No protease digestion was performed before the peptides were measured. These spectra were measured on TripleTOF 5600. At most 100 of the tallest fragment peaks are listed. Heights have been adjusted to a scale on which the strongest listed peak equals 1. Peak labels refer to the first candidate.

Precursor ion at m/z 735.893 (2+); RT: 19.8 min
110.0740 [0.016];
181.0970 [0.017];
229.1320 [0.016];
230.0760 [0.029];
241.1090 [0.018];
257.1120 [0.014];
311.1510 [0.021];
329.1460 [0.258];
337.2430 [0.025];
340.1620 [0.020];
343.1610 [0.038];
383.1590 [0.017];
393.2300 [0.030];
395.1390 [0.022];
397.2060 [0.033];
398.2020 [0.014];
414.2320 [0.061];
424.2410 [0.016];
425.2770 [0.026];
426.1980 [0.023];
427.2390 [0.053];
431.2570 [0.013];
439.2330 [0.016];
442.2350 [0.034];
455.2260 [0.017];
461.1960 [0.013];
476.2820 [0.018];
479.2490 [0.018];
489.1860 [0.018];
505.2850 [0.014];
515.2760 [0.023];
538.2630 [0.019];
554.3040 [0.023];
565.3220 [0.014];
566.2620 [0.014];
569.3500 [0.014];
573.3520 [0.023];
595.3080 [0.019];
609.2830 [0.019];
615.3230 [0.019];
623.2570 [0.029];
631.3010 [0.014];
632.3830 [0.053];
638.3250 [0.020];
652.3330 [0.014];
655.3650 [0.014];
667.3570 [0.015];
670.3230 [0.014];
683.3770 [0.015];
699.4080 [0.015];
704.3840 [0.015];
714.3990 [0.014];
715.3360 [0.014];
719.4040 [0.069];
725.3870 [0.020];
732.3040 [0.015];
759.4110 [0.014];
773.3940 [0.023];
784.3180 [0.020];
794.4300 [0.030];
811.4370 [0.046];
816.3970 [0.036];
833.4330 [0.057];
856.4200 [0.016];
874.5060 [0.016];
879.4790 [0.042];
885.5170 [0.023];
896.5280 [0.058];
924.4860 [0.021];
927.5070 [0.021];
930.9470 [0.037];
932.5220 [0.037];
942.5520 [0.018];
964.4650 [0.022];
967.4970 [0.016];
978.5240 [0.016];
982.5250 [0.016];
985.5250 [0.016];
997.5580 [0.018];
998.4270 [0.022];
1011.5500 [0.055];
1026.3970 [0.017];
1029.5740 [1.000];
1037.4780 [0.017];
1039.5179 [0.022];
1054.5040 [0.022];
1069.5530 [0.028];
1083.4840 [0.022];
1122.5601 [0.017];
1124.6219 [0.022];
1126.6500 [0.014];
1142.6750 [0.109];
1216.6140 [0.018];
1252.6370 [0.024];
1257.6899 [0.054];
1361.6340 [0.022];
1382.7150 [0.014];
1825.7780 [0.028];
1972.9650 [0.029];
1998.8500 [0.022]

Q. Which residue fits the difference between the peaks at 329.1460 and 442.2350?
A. A residue mass of 113.0841, that of leucine or isoleucine (L/I), matches the observed gap of 113.0890.

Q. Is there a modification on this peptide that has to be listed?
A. Negative.

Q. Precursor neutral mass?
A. 1469.771 Da, which is the difference m/z − 1.00728 multiplied by 2.

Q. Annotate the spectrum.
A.
mz,ion
1029.5740,y10
329.1460,b3
1142.6750,y11
719.4040,y7
833.4330,y8
1011.5500,y10-H2O
1257.6899,y12
632.3830,y6
343.1610,internal-NDL
932.5220,y9
442.2350,b4
230.0760,internal-ND
1124.6219,y11-H2O
476.2820,y4
455.2260,internal-PVNSG
683.3770,b13²⁺

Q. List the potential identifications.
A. VNDLPVNSGVTRIS
Probability: 90%

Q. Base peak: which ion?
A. For m/z 1029.5740, the assignment is y10: the last 10 residues (PVNSGVTRIS), charge 1+.

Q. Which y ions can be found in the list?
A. y4, y6, y7, y8, y9, y10, y11 and y12.

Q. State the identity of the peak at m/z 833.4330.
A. m/z 833.4330, ion y8, the last 8 residues (NSGVTRIS), charge 1+.